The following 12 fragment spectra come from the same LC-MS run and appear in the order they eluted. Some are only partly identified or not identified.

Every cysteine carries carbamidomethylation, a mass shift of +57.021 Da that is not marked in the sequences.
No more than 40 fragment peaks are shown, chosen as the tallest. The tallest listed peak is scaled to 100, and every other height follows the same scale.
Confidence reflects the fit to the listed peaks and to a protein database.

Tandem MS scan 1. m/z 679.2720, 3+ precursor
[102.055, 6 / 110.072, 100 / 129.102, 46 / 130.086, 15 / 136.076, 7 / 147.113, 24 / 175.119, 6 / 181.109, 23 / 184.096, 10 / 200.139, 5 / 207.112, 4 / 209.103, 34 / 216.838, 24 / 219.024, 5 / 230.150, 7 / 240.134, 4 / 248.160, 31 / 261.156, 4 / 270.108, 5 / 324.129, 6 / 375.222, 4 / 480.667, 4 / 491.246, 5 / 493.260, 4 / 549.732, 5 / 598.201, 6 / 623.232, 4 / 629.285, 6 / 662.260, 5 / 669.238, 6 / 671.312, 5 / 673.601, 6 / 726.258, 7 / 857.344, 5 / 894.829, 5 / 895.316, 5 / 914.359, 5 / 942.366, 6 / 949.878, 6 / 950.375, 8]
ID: HADNCAGPDGVEGENGGETK plus a sodium ion in place of a proton (+21.982 Da), site not determined
Estimated confidence: 90%
Protein match: Transcriptional repressor CTCF (Ctcf, Q61164)
Location: 573-592
Fragment ions:
y1	147.11
y2	248.16
y5	491.25
y9	942.37
y11(2+)	549.73
y18(2+)	914.36
y19(2+)	949.88
b2	209.10
b3	324.13
b5	598.20
b6	669.24
b7	726.26
b12(2+)	623.23
b18(2+)	894.83
y1-H2O	129.10
y1-NH3	130.09
y2-H2O	230.15
a2	181.11
p-NH3(3+)	673.60
int(GPD)	270.11
Imm-E	102.06
Imm-H	110.07
y19(2+) iso1	950.38

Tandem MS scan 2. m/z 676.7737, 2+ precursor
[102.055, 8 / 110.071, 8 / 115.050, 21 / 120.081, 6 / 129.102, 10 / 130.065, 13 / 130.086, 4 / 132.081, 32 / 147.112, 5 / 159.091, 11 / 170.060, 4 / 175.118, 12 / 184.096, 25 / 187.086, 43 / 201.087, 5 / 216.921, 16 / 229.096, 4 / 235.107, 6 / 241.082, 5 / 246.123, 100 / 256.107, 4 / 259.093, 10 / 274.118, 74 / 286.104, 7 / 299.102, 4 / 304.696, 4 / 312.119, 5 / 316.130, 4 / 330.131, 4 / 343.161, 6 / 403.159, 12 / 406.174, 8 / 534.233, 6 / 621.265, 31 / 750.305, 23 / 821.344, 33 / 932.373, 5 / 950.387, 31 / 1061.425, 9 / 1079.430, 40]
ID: SWEEAESQCRA
Estimated confidence: 90%
Formula: C54H81N17O22S
Explained intensity: 60%
Bonds covered: 7 of 10
Protein match: Brevican core protein (Bcan, Q61361)
Location: 684-694
Fragment ions:
y3	406.17
y4	534.23
y5	621.27
y6	750.31
y7	821.34
y8	950.39
y9	1079.43
b2	274.12
b3	403.16
y8-H2O	932.37
y9-H2O	1061.43
b2-H2O	256.11
a2	246.12
Imm-E	102.06
Imm-W	159.09

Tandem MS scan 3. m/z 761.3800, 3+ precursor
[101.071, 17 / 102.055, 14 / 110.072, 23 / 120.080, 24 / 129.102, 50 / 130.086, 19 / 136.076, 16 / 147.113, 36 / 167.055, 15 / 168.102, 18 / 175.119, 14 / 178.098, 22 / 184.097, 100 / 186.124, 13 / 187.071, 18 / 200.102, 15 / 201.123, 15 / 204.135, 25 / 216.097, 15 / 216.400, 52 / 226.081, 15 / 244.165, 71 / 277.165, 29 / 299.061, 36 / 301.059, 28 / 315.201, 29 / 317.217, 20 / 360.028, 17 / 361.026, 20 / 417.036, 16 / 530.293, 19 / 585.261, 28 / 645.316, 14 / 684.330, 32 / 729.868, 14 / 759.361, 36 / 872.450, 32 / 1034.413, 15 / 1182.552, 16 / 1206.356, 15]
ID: PSQSANVLGEAQK[Succinyl]LNDSQAPK
Estimated confidence: 90%
Formula: C95H156N28O37
Explained intensity: 39%
Bonds covered: 9 of 20
Protein match: Immunoglobulin G-binding protein A (spa, P38507)
Location: 72-92
Fragment ions:
y1	147.11
y2	244.17
y3	315.20
y5	530.29
y6	645.32
y7	759.36
y8	872.45
b6	585.26
b7	684.33
y1-H2O	129.10
y1-NH3	130.09
Imm-Q	101.07
Imm-E	102.06

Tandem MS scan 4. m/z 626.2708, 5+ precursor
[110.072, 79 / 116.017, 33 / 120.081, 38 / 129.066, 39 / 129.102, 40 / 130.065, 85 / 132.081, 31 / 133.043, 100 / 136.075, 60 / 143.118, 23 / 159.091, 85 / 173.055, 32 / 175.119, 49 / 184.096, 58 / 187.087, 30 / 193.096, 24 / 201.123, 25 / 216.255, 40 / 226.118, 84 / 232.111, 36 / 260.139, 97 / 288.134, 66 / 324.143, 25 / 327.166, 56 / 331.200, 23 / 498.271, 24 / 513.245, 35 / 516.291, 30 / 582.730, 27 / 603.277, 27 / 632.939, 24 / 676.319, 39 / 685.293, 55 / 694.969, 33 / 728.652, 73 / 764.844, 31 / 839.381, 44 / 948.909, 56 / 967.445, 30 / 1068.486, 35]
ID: PQTWGDCVTWACHHWHTQYCNNIR
Estimated confidence: 99%
Formula: C136H187N43O38S3
Explained intensity: 70%
Bonds covered: 15 of 23
Protein match: Ubiquitin-like modifier-activating enzyme 1 (Uba1, Q02053)
Location: 700-723
Fragment ions:
y1	175.12
y4	516.29
y5	676.32
y6	839.38
y7	967.45
y8	1068.49
y9(2+)	603.28
y11(2+)	764.84
y14(2+)	948.91
y14(3+)	632.94
y15(3+)	694.97
y16(3+)	728.65
b2	226.12
b3	327.17
b4	513.25
b6	685.29
int(GD)	173.06
int(VT)	201.12
int(TW-CO)	260.14
int(TW)	288.13
int(HW)	324.14
Imm-H	110.07
Imm-C(cam)	133.04
Imm-Y	136.08
Imm-W	159.09

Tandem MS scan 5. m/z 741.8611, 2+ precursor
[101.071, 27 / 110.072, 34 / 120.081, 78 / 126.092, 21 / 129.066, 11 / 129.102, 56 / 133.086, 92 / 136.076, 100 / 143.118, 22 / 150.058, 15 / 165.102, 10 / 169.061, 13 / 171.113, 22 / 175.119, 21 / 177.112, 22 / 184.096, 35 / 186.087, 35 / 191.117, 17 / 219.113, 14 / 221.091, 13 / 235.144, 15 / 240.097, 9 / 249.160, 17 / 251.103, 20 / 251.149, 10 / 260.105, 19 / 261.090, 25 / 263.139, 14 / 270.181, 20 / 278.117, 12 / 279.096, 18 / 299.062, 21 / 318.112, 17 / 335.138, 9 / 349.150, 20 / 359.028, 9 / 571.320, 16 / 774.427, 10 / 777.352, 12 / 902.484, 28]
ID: DATSK[Succinyl]VALVYGQM
Estimated confidence: 40%
Alternative assignments: something unlisted (confidence 60%)
Fragment ions:
y1	150.06
y2	278.12
y3	335.14
y2-H2O	260.11
y2-NH3	261.09
y3-NH3	318.11
b2-H2O	169.06
Imm-Q	101.07
Imm-Y	136.08

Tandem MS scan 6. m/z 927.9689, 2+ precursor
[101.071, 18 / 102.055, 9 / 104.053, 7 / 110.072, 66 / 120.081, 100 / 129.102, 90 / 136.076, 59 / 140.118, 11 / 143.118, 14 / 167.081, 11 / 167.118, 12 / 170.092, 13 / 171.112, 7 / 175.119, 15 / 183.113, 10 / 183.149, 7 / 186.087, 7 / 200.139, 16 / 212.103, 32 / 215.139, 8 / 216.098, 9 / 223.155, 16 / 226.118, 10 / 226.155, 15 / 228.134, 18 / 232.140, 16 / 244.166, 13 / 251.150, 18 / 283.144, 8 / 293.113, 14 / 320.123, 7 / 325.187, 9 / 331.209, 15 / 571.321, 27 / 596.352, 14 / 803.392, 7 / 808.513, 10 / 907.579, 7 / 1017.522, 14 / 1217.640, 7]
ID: GIFN[Deamidated]GFSITLK[Succinyl]EDGVR isolated at M+1
Estimated confidence: 40%
Alternative assignments: something unlisted (confidence 60%)
Fragment ions:
y1	175.12
y3	331.21
y6	803.39
y8	1017.52
y10	1217.64
b2	171.11
a2	143.12
int(FN[Deamidated]G)	320.12
Imm-E	102.06
Imm-F	120.08

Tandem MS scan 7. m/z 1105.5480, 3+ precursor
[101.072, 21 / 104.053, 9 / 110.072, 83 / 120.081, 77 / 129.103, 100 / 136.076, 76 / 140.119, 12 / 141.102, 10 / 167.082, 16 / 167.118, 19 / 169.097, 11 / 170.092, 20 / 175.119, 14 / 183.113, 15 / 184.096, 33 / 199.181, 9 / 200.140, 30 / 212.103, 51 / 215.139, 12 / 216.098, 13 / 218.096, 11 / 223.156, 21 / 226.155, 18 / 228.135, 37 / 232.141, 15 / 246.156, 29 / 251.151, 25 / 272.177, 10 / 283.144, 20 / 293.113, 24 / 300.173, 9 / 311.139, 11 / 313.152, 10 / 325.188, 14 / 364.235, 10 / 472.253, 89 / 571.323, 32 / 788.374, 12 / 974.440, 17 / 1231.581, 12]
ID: WLPAPATFPVYDPASGAK[Succinyl]LGTVADCGVPEAR isolated at M+1
Estimated confidence: 40%
Alternative assignments: something unlisted (confidence 60%)
Fragment ions:
y1	175.12
y2	246.16
y4	472.25
y5	571.32
y7	788.37
y9	974.44
y12	1231.58
b2	300.17
a2	272.18
int(ASG)	216.10
int(PASG)	313.15
Imm-F	120.08
Imm-Y	136.08

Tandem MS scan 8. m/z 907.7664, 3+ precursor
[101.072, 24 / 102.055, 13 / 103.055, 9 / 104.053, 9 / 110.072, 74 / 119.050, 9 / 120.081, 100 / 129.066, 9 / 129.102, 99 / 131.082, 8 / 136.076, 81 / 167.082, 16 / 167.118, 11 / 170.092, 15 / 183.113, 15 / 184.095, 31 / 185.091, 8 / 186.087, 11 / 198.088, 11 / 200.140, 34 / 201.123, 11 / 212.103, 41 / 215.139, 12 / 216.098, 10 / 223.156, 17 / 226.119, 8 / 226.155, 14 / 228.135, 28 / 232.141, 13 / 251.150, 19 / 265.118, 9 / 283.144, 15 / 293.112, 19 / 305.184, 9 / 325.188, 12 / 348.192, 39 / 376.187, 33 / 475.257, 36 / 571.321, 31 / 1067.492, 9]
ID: K[Succinyl]FVIPDFM[Oxidation]SFTSHIDELYESAK isolated at M+1
Estimated confidence: 35%
Alternative assignments: something unlisted (confidence 65%)
Fragment ions:
y3	305.18
b2	376.19
b3	475.26
y1-H2O	129.10
y2-H2O	200.14
b4-NH3	571.32
a1	201.12
a2	348.19
int(HI-CO)	223.16
int(HI)	251.15
int(YE-CO)	265.12
int(YE)	293.11
Imm-E	102.06
Imm-M	104.05
Imm-H	110.07
Imm-F	120.08
Imm-Y	136.08

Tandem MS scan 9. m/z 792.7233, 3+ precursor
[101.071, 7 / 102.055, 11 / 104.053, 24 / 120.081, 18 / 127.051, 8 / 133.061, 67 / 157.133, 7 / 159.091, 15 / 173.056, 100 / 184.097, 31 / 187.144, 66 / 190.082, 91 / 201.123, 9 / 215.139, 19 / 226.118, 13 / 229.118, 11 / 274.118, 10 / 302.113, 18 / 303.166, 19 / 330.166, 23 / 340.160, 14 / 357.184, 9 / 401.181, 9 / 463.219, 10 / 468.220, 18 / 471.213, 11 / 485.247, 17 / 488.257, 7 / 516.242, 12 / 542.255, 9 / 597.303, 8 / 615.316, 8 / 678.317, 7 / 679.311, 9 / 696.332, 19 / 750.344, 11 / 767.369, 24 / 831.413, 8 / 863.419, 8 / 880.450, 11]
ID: TIDWVSFVEVMPQNQK[Succinyl]AIGN
Estimated confidence: 40%
Alternative assignments: something unlisted (confidence 60%)
Fragment ions:
y1	133.06
y2	190.08
y3	303.17
b2	215.14
b3	330.17
b4	516.24
b5	615.32
y2-NH3	173.06
b5-H2O	597.30
a2	187.14
int(ID-CO)	201.12
int(PQ)	226.12
int(ID)	229.12
int(DW-CO)	274.12
int(DW)	302.11
int(PQN)	340.16
int(DWV)	401.18
int(SFVE)	463.22
int(PQNQ)	468.22
int(NQK[Succinyl]A)	542.26
int(PQNQK[Succinyl])	696.33
int(PQNQK[Succinyl]A)	767.37
Imm-Q	101.07
Imm-E	102.06
Imm-M	104.05
Imm-F	120.08
Imm-W	159.09

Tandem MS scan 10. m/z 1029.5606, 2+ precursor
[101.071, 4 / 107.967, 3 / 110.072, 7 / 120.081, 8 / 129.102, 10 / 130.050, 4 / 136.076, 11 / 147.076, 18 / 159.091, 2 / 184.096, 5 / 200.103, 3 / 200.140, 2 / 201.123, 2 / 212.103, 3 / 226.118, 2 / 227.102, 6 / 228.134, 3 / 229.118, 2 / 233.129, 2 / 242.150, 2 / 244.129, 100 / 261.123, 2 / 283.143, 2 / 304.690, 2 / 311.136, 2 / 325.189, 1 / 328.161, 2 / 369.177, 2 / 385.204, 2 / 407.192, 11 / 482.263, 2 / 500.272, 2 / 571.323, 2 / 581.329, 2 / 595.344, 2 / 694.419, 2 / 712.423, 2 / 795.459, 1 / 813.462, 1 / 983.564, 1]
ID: VGK[Succinyl]TLLTGLLDLQAQYPQ
Estimated confidence: 40%
Alternative assignments: something unlisted (confidence 60%)
Fragment ions:
y1	147.08
y2	244.13
y3	407.19
b3	385.20
b6	712.42
b7	813.46
y1-NH3	130.05
y2-H2O	226.12
y2-NH3	227.10
b5-H2O	581.33
b6-H2O	694.42
b7-H2O	795.46
a2	129.10
int(QA)	200.10
int(LD-CO)	201.12
int(LD)	229.12
int(YP-CO)	233.13
int(LQ)	242.15
int(YP)	261.12
int(QAQ)	328.16
int(GK[Succinyl]TL)	500.27
Imm-Q	101.07
Imm-Y	136.08

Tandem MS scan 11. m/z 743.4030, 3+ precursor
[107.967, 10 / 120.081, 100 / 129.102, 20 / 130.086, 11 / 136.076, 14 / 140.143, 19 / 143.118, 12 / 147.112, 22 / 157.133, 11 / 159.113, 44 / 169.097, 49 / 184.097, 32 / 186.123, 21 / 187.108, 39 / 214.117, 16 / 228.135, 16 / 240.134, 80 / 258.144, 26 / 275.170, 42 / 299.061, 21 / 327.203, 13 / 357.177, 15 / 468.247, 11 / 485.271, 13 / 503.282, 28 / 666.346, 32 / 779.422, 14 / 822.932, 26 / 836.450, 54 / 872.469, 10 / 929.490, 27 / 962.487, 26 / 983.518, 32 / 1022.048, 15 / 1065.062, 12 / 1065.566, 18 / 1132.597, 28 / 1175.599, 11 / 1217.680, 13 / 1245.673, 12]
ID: VSALSVVRDLGFFGIYK[Succinyl]GAK isolated at M+1
Estimated confidence: 40%
Alternative assignments: something unlisted (confidence 60%)
Fragment ions:
y1	147.11
y3	275.17
y4	503.28
y5	666.35
y6	779.42
y7	836.45
y8	983.52
b2	187.11
b3	258.14
y1-H2O	129.10
y1-NH3	130.09
y4-H2O	485.27
b2-H2O	169.10
b3-H2O	240.13
a2	159.11
int(K[Succinyl]GA)	357.18
Imm-F	120.08
Imm-Y	136.08

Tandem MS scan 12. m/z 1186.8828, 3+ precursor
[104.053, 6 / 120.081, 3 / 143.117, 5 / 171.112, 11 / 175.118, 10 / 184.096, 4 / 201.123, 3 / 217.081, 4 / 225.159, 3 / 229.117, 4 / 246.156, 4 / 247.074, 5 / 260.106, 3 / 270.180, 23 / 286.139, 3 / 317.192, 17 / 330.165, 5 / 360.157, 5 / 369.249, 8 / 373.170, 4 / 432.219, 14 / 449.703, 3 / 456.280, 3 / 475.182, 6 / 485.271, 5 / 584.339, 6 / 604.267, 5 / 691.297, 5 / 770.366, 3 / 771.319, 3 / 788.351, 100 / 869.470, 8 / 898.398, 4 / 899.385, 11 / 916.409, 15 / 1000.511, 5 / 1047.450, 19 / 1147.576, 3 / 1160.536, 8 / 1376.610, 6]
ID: AVVVSGAGK[Succinyl]MFTSGIDLMDMASELMQPSGDDAAR isolated at M+1
Estimated confidence: 90%
Formula: C148H241N39O54S4
Explained intensity: 96%
Bonds covered: 19 of 33
Protein match: Delta(3,5)-Delta(2,4)-dienoyl-CoA isomerase, mitochondrial (Ech1, O35459)
Location: 103-136
Fragment ions:
y1	175.12
y2	246.16
y3	317.19
y4	432.22
y6	604.27
y7	691.30
y8	788.35
y9	916.41
y10	1047.45
y11	1160.54
y13	1376.61
b2	171.11
b3	270.18
b4	369.25
b5	456.28
b7	584.34
b9	869.47
b10	1000.51
b11	1147.58
y8-NH3	771.32
y9-H2O	898.40
y9-NH3	899.39
y9-H2O(2+)	449.70
a2	143.12
int(ID-CO)	201.12
int(SE)	217.08
int(ID)	229.12
int(MD)	247.07
int(MQ)	260.11
int(GK[Succinyl])	286.14
int(SEL)	330.17
int(K[Succinyl]M)	360.16
int(SGID)	373.17
int(DLMD)	475.18
Imm-M	104.05
Imm-F	120.08

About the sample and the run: Species: Mus musculus. The sample: strain: C57BL/6; material: brain tissue; treatment: sham (saline injection); time: 3 days after surgery; extract: succinyllysine-enriched peptides. Protease: trypsin. How were the spectra acquired? On Q Exactive HF, using HCD.